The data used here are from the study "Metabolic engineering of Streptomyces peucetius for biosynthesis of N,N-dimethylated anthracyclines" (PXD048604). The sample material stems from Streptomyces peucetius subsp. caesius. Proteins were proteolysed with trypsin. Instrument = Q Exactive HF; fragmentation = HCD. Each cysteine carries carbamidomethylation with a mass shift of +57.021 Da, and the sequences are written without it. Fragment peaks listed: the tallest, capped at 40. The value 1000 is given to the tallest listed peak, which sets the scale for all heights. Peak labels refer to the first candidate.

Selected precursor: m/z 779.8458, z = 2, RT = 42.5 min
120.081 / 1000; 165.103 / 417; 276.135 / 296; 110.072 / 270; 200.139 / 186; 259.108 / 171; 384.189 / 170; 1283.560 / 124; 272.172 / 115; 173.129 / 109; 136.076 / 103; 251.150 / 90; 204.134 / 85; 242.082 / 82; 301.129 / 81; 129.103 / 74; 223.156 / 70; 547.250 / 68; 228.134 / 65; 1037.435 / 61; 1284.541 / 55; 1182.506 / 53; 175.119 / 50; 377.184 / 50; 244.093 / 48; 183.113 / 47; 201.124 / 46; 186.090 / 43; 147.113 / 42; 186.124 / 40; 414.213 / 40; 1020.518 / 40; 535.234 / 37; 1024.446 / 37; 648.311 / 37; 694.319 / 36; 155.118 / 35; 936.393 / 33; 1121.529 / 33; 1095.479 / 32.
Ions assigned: 110.07 [immonium H], 120.08 [immonium F], 136.08 [immonium Y], 223.16 [int(HI-CO)], 244.09 [int(NE)], 251.15 [int(HI)], 259.11 [b2-NH3], 276.14 [b2], 301.13 [int(YH)], 377.18 [b3], 384.19 [y3], 414.21 [int(YHI)], 535.23 [int(SFYH)], 547.25 [y4], 694.32 [y5], 1024.45 [y8], 1095.48 [y9], 1182.51 [y10], 1283.56 [y11]
Suggested sequence: FQTSANESFYHID
Probability correct: 99%
Mods: none | Backbone bonds with an ion: 7 of 12 | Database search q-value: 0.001 | Protein's organism: Streptomyces peucetius | Specificity: one end was not made by the enzyme